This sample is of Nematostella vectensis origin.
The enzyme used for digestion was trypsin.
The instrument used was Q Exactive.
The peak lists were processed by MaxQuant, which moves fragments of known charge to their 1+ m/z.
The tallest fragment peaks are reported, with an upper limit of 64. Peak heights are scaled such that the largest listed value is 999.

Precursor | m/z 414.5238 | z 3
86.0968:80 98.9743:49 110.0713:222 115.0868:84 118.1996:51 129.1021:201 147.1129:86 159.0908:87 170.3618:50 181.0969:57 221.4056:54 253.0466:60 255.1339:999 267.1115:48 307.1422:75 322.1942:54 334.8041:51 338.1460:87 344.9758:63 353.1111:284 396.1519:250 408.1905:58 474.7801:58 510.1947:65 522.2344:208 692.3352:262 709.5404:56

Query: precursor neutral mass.
By the relation M = (m/z − 1.00728) × 3, M is 1240.550 Da.

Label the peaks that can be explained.
147.1129 -> y1 +K, 307.1422 -> y2 +C[Carbamidomethyl], 408.1905 -> y3 +T, 522.2344 -> y4 +N, 510.1947 -> b5, 129.1021 -> y1-H2O, 338.1460 -> internal EHA, 86.0968 -> immonium L/I, 110.0713 -> immonium H

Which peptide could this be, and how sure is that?
1. GDEHAPINTC[Carbamidomethyl]K (prob. 0.99)

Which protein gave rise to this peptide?
Uncharacterized protein (NEMVEDRAFT_v1g207263, A7S5U6), residues 1152 to 1162 (other genes whose proteins hold it: 1).

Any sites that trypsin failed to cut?
No missed sites.